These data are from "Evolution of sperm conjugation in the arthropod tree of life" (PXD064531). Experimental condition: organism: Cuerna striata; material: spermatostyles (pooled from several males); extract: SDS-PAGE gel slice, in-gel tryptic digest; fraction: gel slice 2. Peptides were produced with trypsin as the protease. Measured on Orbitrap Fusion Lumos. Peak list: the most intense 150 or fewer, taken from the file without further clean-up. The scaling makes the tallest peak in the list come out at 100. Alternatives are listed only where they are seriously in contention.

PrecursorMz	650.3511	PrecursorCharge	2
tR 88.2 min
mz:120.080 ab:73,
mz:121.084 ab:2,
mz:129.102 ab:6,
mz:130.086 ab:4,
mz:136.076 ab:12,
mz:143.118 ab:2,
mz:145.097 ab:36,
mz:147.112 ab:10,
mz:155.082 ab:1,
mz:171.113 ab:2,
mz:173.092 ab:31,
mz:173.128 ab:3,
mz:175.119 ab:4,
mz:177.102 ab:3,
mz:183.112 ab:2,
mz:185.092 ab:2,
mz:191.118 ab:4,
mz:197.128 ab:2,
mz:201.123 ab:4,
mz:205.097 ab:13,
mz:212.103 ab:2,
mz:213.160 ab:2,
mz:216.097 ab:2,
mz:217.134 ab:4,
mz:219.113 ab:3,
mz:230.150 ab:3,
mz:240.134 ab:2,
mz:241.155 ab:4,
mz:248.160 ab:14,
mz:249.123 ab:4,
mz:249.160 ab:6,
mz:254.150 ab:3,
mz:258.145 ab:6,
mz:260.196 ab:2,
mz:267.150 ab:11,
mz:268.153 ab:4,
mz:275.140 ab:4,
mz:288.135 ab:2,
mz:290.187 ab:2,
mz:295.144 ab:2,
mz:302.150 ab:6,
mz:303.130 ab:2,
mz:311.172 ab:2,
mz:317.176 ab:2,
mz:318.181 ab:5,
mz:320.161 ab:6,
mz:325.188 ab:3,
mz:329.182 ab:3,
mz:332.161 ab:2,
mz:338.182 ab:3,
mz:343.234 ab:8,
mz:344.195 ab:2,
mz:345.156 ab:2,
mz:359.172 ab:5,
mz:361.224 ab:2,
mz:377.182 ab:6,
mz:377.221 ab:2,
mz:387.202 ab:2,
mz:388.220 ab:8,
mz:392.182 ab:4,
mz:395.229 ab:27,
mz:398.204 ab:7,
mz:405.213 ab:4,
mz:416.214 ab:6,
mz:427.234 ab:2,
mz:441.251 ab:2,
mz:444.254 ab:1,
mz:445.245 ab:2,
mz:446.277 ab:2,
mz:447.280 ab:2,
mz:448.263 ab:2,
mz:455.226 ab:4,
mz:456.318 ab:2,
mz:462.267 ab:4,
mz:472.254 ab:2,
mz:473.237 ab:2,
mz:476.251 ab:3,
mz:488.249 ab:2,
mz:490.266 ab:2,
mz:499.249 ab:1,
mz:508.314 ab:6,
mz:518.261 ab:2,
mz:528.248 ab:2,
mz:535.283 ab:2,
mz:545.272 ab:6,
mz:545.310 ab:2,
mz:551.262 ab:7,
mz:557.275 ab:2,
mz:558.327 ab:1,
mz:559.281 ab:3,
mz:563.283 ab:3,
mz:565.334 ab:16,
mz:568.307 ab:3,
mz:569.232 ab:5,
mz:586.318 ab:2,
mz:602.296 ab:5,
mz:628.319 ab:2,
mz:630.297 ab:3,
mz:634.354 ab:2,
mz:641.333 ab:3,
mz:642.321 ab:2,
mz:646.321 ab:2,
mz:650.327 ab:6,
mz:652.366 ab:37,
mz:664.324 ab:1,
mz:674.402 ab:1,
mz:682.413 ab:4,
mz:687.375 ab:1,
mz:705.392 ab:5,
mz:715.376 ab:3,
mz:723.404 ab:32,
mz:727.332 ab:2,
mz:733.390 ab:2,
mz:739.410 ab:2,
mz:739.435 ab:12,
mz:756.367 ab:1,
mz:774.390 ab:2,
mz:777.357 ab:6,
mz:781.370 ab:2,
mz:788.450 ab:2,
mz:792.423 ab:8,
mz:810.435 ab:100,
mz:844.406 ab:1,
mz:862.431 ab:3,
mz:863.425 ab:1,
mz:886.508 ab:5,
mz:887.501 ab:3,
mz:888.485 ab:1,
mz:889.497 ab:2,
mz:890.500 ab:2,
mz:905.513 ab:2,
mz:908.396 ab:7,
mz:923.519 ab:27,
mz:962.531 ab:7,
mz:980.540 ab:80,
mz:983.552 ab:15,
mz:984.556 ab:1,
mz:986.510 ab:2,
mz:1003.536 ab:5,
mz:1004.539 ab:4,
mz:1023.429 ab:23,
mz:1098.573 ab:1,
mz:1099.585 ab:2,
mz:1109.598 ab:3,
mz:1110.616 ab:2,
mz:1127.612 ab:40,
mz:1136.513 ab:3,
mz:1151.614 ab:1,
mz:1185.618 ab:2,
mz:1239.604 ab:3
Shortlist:
- TAFGLSASGLFTK: secure, 99%
Mods: none | Intensity explained: 66% | From protein: Cytosol aminopeptidase (g.23115, A0A1B6EK62) | Stretches of unproven order: T1-A2
Assignments:
147.112 → y1
248.160 → y2
395.229 → y3
508.314 → y4
565.334 → y5
652.366 → y6
723.404 → y7
810.435 → y8
923.519 → y9
462.267 → y9++
980.540 → y10
1127.612 → y11
173.092 → b2
320.161 → b3
377.182 → b4
490.266 → b5
129.102 → y1-H2O
130.086 → y1-NH3
230.150 → y2-H2O
377.221 → y3-H2O
634.354 → y6-H2O
705.392 → y7-H2O
792.423 → y8-H2O
905.513 → y9-H2O
962.531 → y10-H2O
1109.598 → y11-H2O
155.082 → b2-H2O
302.150 → b3-H2O
359.172 → b4-H2O
472.254 → b5-H2O
559.281 → b6-H2O
145.097 → a2
143.118 → GL-CO internal
171.113 → GL internal
177.102 → FG-CO internal
191.118 → AF-CO internal
205.097 → FG internal
216.097 → ASG internal
219.113 → AF internal
240.134 → GLS-H2O internal
249.123 → FT internal
258.145 → GLS internal
303.130 → SASG internal
318.181 → FGL internal
329.182 → GLSA internal
405.213 → FGLS internal
120.080 → immonium F
121.084 → immonium F M+1
Another precursor seems to contribute: LSDPFGPELPVK (2+, m/z 649.85): b2 201.123, y3 343.234, y4 456.318, y6 682.413, y7 739.435, y8 886.508, y9 983.552, y11 1185.618